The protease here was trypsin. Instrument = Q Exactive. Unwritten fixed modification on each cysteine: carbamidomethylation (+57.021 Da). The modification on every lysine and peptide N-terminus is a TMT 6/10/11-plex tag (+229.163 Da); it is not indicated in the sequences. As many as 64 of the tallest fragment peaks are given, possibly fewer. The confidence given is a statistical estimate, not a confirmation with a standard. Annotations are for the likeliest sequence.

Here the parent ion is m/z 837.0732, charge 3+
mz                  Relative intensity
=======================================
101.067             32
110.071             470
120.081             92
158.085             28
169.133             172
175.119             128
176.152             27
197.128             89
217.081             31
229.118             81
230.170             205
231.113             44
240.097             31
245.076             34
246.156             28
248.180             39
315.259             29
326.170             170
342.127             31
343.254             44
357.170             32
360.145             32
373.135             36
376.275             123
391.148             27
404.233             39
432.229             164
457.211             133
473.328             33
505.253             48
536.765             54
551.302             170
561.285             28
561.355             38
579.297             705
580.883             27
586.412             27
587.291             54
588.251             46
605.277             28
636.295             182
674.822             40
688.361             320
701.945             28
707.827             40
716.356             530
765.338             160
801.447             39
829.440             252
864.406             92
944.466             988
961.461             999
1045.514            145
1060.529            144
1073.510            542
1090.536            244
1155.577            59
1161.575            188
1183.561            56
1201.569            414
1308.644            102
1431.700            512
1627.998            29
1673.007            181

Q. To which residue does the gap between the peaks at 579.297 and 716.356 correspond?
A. The two peaks differ by 137.059; this matches histidine (H), residue mass 137.059.

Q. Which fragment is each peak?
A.
| m/z | ion |
|---|---|
| 175.119 | y1 |
| 246.156 | y2 |
| 505.253 | y4 |
| 636.295 | y5 |
| 765.338 | y6 |
| 864.406 | y7 |
| 961.461 | y8 |
| 1060.529 | y9 |
| 1161.575 | y10 |
| 1308.644 | y11 |
| 432.229 | b2 |
| 579.297 | b3 |
| 716.356 | b4 |
| 829.440 | b5 |
| 944.466 | b6 |
| 1073.510 | b7 |
| 1201.569 | b8 |
| 674.822 | b9^2 |
| 561.285 | b3-H2O |
| 1183.561 | b8-H2O |
| 404.233 | a2 |
| 551.302 | a3 |
| 688.361 | a4 |
| 801.447 | a5 |
| 1045.514 | a7 |
| 169.133 | internal VP-CO |
| 197.128 | internal VP |
| 217.081 | internal DE-CO |
| 229.118 | internal LD |
| 245.076 | internal DE |
| 326.170 | internal PVE |
| 373.135 | internal DEQ |
| 391.148 | internal MMQ |
| 457.211 | internal PVEM |
| 588.251 | internal PVEMM |
| 110.071 | immonium H |
| 120.081 | immonium F |
| 230.170 | cleaved tag |

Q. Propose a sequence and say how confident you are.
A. DSFHLDEQFTVPVEMMQAR, probability 99%

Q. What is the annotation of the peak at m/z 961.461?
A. For m/z 961.461, the assignment is y8: the last 8 residues (PVEMMQAR), charge 1+.